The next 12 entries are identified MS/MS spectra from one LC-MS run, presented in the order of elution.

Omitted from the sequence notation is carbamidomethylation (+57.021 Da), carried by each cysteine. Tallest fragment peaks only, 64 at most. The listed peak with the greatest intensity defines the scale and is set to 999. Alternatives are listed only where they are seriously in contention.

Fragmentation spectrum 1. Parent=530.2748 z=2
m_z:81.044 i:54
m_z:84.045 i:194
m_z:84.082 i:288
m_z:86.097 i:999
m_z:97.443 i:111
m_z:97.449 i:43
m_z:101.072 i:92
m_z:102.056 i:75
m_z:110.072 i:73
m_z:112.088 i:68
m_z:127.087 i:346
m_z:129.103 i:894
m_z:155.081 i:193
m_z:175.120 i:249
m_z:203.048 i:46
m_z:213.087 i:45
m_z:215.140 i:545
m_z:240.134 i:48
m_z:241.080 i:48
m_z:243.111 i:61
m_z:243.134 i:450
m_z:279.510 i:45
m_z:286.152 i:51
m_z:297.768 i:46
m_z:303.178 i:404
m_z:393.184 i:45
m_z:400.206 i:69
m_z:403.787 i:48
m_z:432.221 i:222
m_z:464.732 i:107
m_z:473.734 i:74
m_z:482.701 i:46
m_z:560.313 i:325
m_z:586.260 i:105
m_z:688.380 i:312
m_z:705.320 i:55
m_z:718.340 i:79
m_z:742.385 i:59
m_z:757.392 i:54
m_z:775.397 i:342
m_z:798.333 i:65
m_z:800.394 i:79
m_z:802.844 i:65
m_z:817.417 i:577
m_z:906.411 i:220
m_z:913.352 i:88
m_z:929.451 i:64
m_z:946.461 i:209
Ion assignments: 86.097: imm. L/I; 817.417: y6; 215.140: a2; 243.134: b2; 303.178: y2; 560.313: y4; 688.380: y5; 84.082: imm. K-NH3; 175.120: y1; 432.221: y3; 946.461: y7; 84.045: imm. E-H2O; 464.732: y7-H2O²⁺; 101.072: imm. Q; 800.394: y6-NH3; 102.056: imm. E; 473.734: y7²⁺; 400.206: y6-H2O²⁺; 112.088: imm. R-NH3; 286.152: y2-NH3
Suggested sequence: IEEQKEQR (99%)
Modified residues: none; Formula: C43H74N14O17; Precursor mass error: -0.6 ppm; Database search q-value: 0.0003; Protein's organism: Mus musculus

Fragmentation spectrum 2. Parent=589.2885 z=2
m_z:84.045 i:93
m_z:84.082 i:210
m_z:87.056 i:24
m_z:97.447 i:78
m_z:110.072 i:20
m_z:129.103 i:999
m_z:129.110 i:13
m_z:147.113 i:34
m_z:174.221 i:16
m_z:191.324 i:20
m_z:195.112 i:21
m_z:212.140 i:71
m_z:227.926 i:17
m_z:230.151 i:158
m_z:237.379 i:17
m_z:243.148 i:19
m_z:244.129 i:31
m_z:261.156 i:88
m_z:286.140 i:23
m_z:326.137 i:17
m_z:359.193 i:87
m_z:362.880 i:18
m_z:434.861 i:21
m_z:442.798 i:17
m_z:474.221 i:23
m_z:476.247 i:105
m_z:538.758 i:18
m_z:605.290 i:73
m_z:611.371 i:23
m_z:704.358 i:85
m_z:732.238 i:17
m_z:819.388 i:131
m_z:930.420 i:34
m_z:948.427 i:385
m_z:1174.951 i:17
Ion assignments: 129.103: y1-H2O; 948.427: y8; 84.082: imm. K-NH3; 230.151: b2; 819.388: y7; 476.247: y4; 84.045: imm. E-H2O; 261.156: y2; 359.193: b3; 704.358: y6; 605.290: y5; 212.140: b2-H2O; 147.113: y1; 930.420: y8-H2O; 244.129: y2-NH3; 87.056: imm. N; 474.221: b4; 243.148: y2-H2O
Suggested sequence: TKEDVESQNK (99%)
Modified residues: none; Formula: C47H80N14O21; Precursor mass error: +0.2 ppm; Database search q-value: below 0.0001

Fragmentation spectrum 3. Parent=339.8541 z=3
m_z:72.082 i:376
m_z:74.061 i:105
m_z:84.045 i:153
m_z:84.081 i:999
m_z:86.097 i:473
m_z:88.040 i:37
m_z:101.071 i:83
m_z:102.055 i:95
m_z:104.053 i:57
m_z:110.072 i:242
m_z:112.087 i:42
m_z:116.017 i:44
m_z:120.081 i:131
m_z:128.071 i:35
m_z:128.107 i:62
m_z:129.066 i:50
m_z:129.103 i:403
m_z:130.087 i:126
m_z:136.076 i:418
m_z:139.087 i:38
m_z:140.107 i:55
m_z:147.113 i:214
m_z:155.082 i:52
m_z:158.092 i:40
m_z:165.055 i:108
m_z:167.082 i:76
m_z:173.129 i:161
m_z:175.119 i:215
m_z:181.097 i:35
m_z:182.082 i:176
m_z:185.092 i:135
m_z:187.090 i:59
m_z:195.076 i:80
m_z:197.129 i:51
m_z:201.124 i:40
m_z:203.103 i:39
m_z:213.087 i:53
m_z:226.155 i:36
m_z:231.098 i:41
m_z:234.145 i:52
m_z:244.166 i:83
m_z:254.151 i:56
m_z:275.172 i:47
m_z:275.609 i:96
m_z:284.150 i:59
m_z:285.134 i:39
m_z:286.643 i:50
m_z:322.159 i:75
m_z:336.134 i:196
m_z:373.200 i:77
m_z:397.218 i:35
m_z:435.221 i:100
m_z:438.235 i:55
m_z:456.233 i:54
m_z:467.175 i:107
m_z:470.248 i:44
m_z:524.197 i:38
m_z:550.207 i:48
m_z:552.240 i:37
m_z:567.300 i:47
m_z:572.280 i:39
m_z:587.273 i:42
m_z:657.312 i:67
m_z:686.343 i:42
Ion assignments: 84.081: imm. K-NH3; 86.097: imm. L/I; 129.103: y1-H2O; 110.072: imm. H; 147.113: y1; 120.081: imm. F; 130.087: y1-NH3; 74.061: y1²⁺; 435.221: y5; 286.643: y6²⁺; 158.092: b3-H2O²⁺; 572.280: y6
Suggested sequence: KFGLHGSSGK (90%)
Modified residues: none; Formula: C45H72N14O13; Precursor mass error: +0.1 ppm; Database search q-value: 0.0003; Protein's organism: Mus musculus

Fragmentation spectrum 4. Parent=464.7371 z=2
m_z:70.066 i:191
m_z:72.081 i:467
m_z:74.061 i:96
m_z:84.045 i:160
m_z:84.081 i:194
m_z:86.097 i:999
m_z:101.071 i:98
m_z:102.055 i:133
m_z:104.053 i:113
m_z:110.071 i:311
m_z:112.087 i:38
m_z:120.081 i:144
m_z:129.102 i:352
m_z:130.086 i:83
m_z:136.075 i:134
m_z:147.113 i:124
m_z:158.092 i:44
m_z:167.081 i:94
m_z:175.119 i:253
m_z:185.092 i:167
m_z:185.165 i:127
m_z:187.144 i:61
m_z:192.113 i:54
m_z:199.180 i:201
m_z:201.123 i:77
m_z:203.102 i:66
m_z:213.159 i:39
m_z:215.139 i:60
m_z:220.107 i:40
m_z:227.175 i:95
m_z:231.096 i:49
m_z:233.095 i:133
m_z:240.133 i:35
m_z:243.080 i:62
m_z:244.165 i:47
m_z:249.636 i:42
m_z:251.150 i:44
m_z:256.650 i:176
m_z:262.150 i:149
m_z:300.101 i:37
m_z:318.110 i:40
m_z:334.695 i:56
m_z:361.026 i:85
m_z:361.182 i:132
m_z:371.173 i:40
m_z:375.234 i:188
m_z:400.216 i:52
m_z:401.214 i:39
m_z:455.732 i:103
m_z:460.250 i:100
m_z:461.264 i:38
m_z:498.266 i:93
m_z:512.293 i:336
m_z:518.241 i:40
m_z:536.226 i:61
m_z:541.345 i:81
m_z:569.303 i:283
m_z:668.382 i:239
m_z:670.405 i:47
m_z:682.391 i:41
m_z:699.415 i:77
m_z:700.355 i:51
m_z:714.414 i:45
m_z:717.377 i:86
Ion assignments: 86.097: imm. L/I; 72.081: imm. V; 512.293: y4; 110.071: imm. H; 175.119: y1; 668.382: y6; 375.234: y3; 256.650: y4²⁺; 84.045: imm. E-H2O; 262.150: y2; 233.095: a2; 102.055: a1; 104.053: imm. M; 455.732: p-H2O²⁺; 201.123: int IS; 243.080: b2-H2O; 536.226: b5-H2O; 334.695: y6²⁺; 400.216: y7²⁺; 158.092: y1-NH3; 251.150: int HI; 318.110: b3; 112.087: imm. R-NH3; 300.101: b3-H2O
Suggested sequence: EMGVHISR (99%)
Modified residues: none; Formula: C38H65N13O12S; Precursor mass error: +0.0 ppm; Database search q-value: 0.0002; Protein's organism: Mus musculus

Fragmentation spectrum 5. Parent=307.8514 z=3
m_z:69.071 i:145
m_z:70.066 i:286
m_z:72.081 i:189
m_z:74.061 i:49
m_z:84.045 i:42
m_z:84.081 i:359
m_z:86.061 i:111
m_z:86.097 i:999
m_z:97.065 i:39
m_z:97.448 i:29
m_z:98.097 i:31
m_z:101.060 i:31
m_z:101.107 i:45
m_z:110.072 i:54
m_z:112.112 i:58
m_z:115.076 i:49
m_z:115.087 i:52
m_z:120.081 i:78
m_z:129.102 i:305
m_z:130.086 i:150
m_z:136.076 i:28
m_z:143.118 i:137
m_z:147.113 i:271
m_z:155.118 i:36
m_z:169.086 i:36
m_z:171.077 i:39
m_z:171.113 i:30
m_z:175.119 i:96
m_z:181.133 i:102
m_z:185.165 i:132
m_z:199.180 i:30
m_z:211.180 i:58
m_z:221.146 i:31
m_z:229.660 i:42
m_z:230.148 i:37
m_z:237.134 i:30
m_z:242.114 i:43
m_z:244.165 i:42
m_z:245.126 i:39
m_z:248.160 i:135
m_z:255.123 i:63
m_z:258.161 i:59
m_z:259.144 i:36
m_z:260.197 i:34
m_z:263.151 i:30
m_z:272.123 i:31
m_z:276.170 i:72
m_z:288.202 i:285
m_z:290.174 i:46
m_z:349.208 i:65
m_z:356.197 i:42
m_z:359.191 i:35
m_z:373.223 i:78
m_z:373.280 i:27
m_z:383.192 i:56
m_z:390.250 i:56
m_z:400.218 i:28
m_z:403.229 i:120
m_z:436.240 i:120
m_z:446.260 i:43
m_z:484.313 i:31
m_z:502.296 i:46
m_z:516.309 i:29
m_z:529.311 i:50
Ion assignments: 86.097: imm. L/I; 84.081: imm. K-NH3; 129.102: y1-H2O; 70.066: imm. P; 147.113: y1; 130.086: y1-NH3; 248.160: y2; 436.240: y4; 373.223: b3; 120.081: imm. F; 276.170: b2; 349.208: y3; 258.161: b2-H2O; 74.061: y1²⁺; 101.107: a1; 356.197: b3-NH3; 245.126: int FP; 230.148: y2-H2O; 259.144: b2-NH3
Suggested sequence: KFPISTTK (99%)
Modified residues: none; Formula: C43H72N10O12; Precursor mass error: -0.8 ppm; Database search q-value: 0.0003; Protein's organism: Mus musculus

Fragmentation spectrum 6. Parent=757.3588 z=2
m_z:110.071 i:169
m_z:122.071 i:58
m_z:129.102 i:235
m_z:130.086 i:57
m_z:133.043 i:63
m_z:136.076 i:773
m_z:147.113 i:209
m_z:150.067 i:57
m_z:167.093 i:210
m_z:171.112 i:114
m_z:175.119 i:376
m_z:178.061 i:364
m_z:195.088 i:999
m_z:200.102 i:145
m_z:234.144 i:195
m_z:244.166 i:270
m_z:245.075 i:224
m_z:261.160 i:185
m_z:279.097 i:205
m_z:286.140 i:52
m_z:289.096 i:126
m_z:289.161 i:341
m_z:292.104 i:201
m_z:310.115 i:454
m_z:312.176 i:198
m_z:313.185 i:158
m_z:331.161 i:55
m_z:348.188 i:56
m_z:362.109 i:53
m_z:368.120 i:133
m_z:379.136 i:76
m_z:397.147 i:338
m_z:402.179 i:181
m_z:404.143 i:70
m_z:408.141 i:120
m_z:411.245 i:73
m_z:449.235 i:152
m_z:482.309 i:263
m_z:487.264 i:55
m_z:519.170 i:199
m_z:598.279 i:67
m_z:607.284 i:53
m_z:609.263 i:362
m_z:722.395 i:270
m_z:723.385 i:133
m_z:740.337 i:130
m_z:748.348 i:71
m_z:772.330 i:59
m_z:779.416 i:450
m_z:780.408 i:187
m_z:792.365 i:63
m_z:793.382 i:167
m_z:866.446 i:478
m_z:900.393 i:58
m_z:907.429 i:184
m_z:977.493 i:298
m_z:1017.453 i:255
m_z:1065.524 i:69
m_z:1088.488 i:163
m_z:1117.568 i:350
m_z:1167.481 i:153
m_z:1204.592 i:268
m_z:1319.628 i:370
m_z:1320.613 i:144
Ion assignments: 195.088: b2; 310.115: b3; 1319.628: y12; 609.263: y5; 1117.568: y10; 397.147: b4; 1204.592: y11; 129.102: y1-H2O; 167.093: a2; 147.113: y1; 292.104: b3-H2O; 234.144: y2; 907.429: y8; 110.071: imm. H; 793.382: y7; 449.235: y4; 379.136: b4-H2O; 748.348: p-H2O²⁺; 133.043: imm. C(cam); 792.365: b8; 130.086: y1-NH3; 348.188: y3; 331.161: y3-NH3; 607.284: b6
Suggested sequence: GHDSPINAICTNSK (99%)
Modified residues: only the fixed ones; Formula: C61H100N20O23S; Precursor mass error: +2.6 ppm; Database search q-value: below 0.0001; Protein's organism: Mus musculus

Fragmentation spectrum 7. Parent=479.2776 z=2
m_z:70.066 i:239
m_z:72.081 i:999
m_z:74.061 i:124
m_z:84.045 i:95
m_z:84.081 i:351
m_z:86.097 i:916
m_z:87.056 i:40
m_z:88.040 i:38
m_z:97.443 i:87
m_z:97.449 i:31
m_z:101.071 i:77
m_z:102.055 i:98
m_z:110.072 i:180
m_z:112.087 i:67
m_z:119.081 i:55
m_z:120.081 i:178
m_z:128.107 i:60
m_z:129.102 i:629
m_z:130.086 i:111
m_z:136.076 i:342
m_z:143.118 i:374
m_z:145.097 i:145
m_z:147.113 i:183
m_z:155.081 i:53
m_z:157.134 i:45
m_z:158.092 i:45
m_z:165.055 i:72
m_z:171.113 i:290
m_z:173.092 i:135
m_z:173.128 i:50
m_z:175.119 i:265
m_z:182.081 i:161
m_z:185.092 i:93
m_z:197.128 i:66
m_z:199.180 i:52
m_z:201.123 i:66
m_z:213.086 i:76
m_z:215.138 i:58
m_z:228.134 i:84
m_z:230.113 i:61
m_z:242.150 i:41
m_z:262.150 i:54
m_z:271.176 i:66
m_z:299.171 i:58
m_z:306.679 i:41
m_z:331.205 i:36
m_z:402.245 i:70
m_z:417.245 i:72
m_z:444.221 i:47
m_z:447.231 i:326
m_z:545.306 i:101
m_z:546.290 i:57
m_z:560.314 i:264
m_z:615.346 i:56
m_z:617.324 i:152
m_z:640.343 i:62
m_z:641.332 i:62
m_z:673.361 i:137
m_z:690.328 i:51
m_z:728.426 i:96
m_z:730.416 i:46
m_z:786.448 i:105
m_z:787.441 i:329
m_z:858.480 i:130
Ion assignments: 72.081: imm. V; 86.097: imm. L/I; 143.118: a2; 787.441: y9; 447.231: y5; 171.113: b2; 175.119: y1; 560.314: y6; 858.480: y10; 228.134: b3; 112.087: imm. R-NH3; 299.171: int AGGL; 730.416: y8; 158.092: y1-NH3
Suggested sequence: VAGGLLGSGAR (99%)
Modified residues: none; Formula: C40H72N14O13; Precursor mass error: +0.3 ppm; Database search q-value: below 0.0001; Protein's organism: Mus musculus

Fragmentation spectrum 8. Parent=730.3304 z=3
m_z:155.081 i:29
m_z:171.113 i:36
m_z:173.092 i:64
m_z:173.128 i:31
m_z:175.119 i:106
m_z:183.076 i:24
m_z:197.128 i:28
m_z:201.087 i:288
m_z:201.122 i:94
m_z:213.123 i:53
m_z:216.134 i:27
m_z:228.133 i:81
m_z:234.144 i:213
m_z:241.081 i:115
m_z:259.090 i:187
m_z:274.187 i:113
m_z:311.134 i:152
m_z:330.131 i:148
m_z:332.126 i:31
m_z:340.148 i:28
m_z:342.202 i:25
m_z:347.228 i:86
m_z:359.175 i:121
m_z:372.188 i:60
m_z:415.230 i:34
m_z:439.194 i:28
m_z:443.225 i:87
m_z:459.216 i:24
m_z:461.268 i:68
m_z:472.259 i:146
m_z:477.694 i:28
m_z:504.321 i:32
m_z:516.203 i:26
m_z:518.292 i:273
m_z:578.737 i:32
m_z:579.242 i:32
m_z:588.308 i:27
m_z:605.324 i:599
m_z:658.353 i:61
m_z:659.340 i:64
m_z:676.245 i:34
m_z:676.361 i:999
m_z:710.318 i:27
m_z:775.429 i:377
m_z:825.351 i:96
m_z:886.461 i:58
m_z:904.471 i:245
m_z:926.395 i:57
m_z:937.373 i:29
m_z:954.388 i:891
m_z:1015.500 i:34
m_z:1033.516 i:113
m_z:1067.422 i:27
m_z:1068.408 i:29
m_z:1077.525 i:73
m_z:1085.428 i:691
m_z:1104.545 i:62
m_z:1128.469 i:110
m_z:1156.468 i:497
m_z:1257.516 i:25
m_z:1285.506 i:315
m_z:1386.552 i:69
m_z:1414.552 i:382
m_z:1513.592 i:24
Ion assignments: 676.361: y7; 954.388: b8; 1085.428: b9; 605.324: y6; 1156.468: b10; 1414.552: b12; 775.429: y8; 1285.506: b11; 201.087: int AE; 518.292: y5; 904.471: y9; 234.144: y2; 259.090: int EE; 311.134: b3; 330.131: int AEE; 241.081: int EE-H2O; 1033.516: y10; 1128.469: a10; 825.351: b7; 201.122: int LS; 347.228: y3; 228.133: int NL; 1386.552: a12; 461.268: y4; 173.092: int AE-CO; 659.340: y7-NH3; 1104.545: y11; 658.353: y7-H2O; 372.188: int SGNL; 886.461: y9-H2O; 926.395: a8; 171.113: int VA; 1015.500: y10-H2O; 579.242: b10²⁺ M+1; 578.737: b10²⁺; 332.126: int EMA; 173.128: int LS-CO; 1068.408: b9-NH3; 155.081: a2; 439.194: b4; 477.694: b8²⁺; 216.134: y2-H2O; 710.318: b6; 1067.422: b9-H2O; 516.203: int DRDE; 1257.516: a11; 183.076: b2
Suggested sequence: [Gln->pyro-Glu]-QAQQDRDEMAEEVASGNLSK (99%)
Modified residues: cyclisation to pyroglutamate on the N-terminus; Formula: C87H141N27O37S; Precursor mass error: -0.4 ppm; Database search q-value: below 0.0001; Protein's organism: Mus musculus

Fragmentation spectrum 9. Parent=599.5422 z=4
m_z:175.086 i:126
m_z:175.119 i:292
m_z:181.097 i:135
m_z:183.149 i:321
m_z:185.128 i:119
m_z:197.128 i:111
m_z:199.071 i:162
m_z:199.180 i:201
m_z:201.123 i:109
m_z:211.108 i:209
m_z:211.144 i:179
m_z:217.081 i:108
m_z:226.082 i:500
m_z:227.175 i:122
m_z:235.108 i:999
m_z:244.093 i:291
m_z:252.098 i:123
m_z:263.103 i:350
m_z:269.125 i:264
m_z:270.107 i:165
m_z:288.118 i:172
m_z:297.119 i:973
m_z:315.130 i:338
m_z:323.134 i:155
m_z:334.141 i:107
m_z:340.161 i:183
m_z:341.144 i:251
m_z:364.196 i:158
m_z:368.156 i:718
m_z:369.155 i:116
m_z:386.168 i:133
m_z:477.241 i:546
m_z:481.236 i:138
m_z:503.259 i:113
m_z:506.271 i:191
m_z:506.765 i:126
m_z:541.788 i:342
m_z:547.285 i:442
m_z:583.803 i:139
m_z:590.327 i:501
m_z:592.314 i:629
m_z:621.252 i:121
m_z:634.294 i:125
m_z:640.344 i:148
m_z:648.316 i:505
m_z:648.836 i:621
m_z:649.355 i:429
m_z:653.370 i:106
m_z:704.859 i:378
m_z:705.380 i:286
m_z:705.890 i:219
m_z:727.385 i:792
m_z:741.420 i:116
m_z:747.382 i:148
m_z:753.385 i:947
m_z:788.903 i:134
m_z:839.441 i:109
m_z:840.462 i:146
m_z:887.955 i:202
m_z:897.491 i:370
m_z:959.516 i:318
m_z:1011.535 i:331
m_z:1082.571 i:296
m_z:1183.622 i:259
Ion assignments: 235.108: a2; 753.385: y13²⁺; 648.316: y11²⁺; 547.285: y9²⁺; 704.859: y12²⁺; 263.103: b2; 175.119: y1; 887.955: y16²⁺; 288.118: int ASE; 270.107: int ASE-H2O; 788.903: y14²⁺; 621.252: b6; 503.259: y8-NH3²⁺; 334.141: b3
Suggested sequence: DFASEAPTAPLSDACPLSPHRR (90%)
Modified residues: only the fixed ones; Formula: C102H159N31O34S; Precursor mass error: +0.4 ppm; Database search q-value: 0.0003

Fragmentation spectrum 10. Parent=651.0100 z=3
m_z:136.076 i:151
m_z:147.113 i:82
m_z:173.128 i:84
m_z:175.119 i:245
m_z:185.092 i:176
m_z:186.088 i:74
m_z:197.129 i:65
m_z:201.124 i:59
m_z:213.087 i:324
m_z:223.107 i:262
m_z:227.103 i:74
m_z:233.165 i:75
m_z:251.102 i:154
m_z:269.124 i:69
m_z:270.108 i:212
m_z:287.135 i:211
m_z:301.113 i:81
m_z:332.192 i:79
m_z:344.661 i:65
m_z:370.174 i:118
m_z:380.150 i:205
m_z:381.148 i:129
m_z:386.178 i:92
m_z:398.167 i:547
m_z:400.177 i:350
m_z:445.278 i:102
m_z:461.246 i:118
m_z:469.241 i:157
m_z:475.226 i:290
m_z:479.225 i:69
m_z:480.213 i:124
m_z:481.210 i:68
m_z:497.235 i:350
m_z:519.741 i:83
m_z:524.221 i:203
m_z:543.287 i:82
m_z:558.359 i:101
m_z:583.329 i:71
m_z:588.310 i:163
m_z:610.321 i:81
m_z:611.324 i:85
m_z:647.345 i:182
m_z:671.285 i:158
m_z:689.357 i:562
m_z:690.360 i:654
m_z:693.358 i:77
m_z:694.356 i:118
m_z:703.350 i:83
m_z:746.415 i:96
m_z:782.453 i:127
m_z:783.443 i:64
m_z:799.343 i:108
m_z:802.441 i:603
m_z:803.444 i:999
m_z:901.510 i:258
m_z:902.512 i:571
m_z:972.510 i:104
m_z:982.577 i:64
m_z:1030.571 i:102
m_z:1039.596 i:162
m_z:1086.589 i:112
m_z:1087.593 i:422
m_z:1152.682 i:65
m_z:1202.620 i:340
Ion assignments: 400.177: b6²⁺; 524.221: b4; 1039.596: y10; 671.285: b5; 782.453: y7; 799.343: b6; 445.278: y4; 558.359: y5; 519.741: b9-H2O²⁺; 147.113: y1; 332.192: y3; 1152.682: y11; 982.577: y9; 201.124: y2-NH3
Suggested sequence: DRDHFQLGSLSHLLNAK (90%)
Modified residues: none; Formula: C85H135N27O26; Precursor mass error: +0.5 ppm; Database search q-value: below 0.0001; Protein's organism: Mus musculus

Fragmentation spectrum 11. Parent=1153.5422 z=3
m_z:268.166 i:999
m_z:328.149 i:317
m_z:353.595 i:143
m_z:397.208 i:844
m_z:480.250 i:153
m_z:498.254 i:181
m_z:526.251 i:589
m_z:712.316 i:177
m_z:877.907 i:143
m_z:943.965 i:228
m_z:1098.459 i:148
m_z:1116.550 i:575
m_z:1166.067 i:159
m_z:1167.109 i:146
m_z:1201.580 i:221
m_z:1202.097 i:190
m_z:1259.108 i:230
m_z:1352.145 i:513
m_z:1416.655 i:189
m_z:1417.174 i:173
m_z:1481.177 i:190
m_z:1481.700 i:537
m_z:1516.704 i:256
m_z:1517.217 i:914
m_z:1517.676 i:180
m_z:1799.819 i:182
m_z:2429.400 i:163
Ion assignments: 268.166: int PVA; 397.208: int EPVA; 526.251: int PVAEE; 1116.550: y19²⁺; 1352.145: y24²⁺; 328.149: b3; 1516.704: y27²⁺; 1259.108: y22²⁺; 943.965: y16²⁺; 1201.580: y21²⁺; 1481.177: y26²⁺; 1416.655: y25²⁺; 498.254: b5; 1166.067: y20²⁺; 480.250: y7²⁺
Suggested sequence: TEPVAEEGEDAVTMLSAPEALTEEEQEELRR (90%)
Modified residues: none; Formula: C143H232N38O59S; Precursor mass error: +0.1 ppm; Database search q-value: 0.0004; Protein's organism: Mus musculus

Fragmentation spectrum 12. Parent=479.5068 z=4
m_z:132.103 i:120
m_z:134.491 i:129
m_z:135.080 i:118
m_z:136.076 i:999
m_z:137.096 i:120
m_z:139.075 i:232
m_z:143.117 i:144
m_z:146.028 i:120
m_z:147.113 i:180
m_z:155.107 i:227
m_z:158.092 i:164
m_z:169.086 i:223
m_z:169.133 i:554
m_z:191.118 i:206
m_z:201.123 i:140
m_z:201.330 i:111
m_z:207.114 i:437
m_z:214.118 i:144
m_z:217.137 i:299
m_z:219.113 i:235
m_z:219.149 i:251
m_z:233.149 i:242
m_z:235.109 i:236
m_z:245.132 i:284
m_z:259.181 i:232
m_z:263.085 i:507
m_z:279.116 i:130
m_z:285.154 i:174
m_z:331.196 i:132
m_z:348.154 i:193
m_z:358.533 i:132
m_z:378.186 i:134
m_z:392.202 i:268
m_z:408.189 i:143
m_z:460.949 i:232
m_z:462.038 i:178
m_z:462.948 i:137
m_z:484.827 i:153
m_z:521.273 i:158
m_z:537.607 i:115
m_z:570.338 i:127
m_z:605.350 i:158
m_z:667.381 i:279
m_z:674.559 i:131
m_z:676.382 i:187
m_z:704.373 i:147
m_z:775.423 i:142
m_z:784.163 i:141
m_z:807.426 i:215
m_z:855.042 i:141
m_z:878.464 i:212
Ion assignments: 136.076: imm. Y; 217.137: a2; 245.132: b2; 392.202: b3; 807.426: y7; 878.464: y8; 676.382: y6; 147.113: y1; 285.154: int VNA; 605.350: y5; 521.273: y9²⁺; 704.373: b6; 775.423: b7; 378.186: int MFV
Suggested sequence: IMFVVNAVYAMAHALHK (99%)
Modified residues: none; Formula: C89H139N23O20S2; Precursor mass error: -1.4 ppm; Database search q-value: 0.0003; Protein's organism: Mus musculus

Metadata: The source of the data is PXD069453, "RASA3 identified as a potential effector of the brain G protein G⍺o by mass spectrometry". The sample under study is from Mus musculus. Conditions of this sample: material: whole brain lysate immunoprecipitate; treatment: anti-Gαo IP, GDP; dose: 100 µM nucleotide; extract: gel plug in-gel tryptic digest. The peptides come from proteins digested with trypsin. Measured on Q Exactive Plus (HCD).